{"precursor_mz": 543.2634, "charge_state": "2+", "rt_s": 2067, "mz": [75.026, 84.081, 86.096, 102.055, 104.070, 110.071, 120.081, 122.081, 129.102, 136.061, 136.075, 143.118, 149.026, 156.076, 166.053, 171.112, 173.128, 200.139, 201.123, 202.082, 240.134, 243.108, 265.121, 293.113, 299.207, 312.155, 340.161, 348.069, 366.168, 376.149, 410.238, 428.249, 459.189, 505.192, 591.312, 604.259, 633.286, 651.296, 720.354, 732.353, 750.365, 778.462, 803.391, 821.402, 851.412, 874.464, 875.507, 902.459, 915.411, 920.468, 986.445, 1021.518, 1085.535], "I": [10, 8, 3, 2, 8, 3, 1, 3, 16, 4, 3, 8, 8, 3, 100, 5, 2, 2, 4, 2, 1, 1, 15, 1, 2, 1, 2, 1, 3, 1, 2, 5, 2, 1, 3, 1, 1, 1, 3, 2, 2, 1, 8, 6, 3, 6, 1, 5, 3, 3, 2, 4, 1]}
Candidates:
#1 VAKEYETVM[Oxidation] - 0.99
Precursor mass error: +1.1 ppm | Matched intensity: 67% | Cleavages seen: 8 of 8 | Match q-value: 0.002 | From protein: Cleavage stimulation factor subunit 3 (CSTF3, Q12996) | Protein positions: 219-227 | Measured neutral mass: 1084.512 Da
Assignments: 166.053: y1 | 265.121: y2 | 366.168: y3 | 915.411: y7 | 986.445: y8 | 171.112: b2 | 299.207: b3 | 428.249: b4 | 591.312: b5 | 720.354: b6 | 821.402: b7 | 920.468: b8 | 201.123: y2-CH4SO | 851.412: y7-CH4SO | 410.238: b4-H2O | 803.391: b7-H2O | 902.459: b8-H2O | 143.118: a2 | 200.139: AK internal | 293.113: EY internal | 84.081: imm. K-NH3 | 102.055: imm. E | 136.075: imm. Y

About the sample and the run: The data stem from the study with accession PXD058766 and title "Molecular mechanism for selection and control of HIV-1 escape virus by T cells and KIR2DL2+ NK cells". Organisms in this study: Homo sapiens and Human immunodeficiency virus 1. HLA class I-peptide complexes immunoprecipitated with W6/32 from infected cells, acid-eluted, RP-HPLC pre-fractionated into odd/even pools; nanoLC C18 60 min gradient, Q Exactive HF-X DDA, HCD. Conditions of this sample: strain: CD4.221-C*12:02; material: B lymphoblastoid cells; treatment: HIV-1 NL4-3 infection; genotype: virus wild type; time: 3 days post infection; extract: HLA class I peptides (W6/32 immunoprecipitation); fraction: even fraction pool. Sample preparation did not include digestion with a protease.